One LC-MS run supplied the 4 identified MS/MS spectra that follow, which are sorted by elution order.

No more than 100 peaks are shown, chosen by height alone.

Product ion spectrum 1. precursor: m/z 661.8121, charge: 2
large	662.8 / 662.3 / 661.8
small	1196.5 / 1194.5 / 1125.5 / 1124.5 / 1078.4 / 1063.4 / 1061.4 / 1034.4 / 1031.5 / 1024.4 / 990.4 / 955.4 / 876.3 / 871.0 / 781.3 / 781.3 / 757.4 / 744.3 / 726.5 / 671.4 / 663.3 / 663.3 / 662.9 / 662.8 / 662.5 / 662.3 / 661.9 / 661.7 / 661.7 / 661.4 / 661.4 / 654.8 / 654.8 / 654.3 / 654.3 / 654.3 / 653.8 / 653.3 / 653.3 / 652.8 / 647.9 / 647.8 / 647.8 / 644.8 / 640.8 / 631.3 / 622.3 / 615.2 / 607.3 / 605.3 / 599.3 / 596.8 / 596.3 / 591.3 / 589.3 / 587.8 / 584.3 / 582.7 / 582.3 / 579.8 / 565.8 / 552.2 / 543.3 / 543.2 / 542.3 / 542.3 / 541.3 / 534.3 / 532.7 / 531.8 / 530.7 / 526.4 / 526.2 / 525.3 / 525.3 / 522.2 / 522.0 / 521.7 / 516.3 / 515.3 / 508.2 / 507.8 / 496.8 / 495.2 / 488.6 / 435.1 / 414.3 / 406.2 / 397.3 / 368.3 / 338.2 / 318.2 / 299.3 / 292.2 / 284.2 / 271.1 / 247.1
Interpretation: KAVNEKSC(+57.02)NC(+57.02)L (confidence 99%)
Modifications: carbamidomethylation on C8 and carbamidomethylation on C10
Error: -1.7 ppm
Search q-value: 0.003
Observed mass: 1321.610 Da
Matched peaks: 271.1 (a3); 292.2 (y2); 299.3 (b3); 406.2 (y3); 525.3 (b5-NH3); 542.3 (b5); 652.8 (prec-H2O(2+)); 757.4 (b7); 781.3 (y6); 1024.4 (y8); 1031.5 (b9); 1194.5 (y10)

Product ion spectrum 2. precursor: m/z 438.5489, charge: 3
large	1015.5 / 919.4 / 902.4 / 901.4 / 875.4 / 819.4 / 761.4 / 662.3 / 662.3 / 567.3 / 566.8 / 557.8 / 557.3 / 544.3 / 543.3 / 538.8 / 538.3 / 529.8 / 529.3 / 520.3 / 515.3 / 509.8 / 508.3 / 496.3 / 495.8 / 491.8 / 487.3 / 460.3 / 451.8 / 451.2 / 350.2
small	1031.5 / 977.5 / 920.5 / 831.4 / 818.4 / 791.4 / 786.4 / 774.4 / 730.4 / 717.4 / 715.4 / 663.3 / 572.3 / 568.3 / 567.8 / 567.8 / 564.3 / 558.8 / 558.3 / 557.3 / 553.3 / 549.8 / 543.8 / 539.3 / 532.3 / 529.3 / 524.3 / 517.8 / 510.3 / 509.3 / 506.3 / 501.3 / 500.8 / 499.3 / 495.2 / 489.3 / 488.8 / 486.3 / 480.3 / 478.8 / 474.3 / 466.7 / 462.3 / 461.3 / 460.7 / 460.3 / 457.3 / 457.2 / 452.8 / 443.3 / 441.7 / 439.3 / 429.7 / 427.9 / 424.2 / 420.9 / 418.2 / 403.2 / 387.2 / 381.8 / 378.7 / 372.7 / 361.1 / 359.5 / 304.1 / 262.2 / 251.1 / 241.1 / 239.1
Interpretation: EKTTRTSDVGGY (confidence 99%)
Modifications: none
Error: -0.8 ppm
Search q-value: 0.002
Observed mass: 1312.625 Da
Matched peaks: 239.1 (y2); 241.1 (b2-NH3); 427.9 (y8(2+)); 443.3 (b4-NH3); 451.2 (b8-H2O(2+)); 460.3 (b4 or b8(2+)); 509.8 (b9(2+)); 510.3 (y5); 538.3 (b10(2+)); 557.8 (b11-H2O(2+)); 566.8 (b11(2+)); 717.4 (b6); 919.4 (b8); 920.5 (b8 M+1)

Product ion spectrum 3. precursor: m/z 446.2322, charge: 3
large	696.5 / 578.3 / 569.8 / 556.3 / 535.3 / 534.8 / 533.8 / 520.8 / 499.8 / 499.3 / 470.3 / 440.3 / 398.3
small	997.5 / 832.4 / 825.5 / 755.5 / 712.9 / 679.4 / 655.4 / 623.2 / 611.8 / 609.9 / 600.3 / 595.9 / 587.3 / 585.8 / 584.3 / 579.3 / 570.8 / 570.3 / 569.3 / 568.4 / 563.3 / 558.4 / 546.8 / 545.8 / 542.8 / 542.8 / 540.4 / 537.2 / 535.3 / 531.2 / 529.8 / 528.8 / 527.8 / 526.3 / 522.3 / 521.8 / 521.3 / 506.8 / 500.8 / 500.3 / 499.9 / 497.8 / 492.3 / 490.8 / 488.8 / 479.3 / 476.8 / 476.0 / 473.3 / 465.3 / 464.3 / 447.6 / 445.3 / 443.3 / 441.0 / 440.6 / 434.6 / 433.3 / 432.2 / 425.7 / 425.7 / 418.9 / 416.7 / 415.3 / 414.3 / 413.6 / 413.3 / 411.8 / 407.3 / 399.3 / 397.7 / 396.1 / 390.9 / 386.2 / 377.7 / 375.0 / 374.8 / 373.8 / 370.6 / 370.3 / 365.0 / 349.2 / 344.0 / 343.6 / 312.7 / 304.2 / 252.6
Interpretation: RKILGQEGDASY (confidence 99%)
Modifications: none
Error: -2.6 ppm
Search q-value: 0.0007
Observed mass: 1335.675 Da
Matched peaks: 370.3 (a3); 386.2 (b11(3+)); 398.3 (b3); 399.3 (b3 M+1); 413.6 (b7(2+)); 440.3 (prec-H2O(3+)); 499.3 (b9(2+)); 534.8 (b10(2+)); 568.4 (b5); 578.3 (b11(2+)); 696.5 (b6); 825.5 (b7); 997.5 (b9)

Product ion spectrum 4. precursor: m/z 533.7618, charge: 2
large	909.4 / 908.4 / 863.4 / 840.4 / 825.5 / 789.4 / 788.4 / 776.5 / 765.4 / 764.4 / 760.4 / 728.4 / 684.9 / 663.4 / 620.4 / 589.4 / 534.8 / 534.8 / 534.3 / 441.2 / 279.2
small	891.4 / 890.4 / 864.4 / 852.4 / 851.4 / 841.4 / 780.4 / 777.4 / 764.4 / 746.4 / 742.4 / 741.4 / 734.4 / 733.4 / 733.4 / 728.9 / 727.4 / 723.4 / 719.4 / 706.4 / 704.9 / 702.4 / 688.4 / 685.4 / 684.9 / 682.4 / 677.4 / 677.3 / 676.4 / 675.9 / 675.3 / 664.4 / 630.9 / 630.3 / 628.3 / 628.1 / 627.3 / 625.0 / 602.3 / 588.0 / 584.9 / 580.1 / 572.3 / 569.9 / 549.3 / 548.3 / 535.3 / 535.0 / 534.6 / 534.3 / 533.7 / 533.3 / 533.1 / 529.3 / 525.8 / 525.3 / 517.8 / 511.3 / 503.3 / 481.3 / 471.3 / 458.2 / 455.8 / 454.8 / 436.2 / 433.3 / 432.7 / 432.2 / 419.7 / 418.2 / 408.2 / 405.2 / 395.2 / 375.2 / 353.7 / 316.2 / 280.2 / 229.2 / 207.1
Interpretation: SAGSTDRLPY (confidence 99%)
Modifications: none
Error: -0.0 ppm
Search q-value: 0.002
Observed mass: 1065.509 Da
Matched peaks: 279.2 (y2); 548.3 (y4); 663.4 (y5); 664.4 (y5 M+1); 675.3 (b7); 746.4 (y6-H2O); 760.4 (a8); 764.4 (y6); 788.4 (b8); 789.4 (b8 M+1); 851.4 (y7); 852.4 (y7 M+1); 890.4 (y8-H2O); 908.4 (y8); 909.4 (y8 M+1)

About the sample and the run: Sample: Homo sapiens. Experimental condition: material: neural retina; clinical group: healthy (no visual impairment). The peptides come from proteins digested with chymotrypsin. Spectra from timsTOF Pro 2. Expect fragment mass errors of up to 0.5 m/z.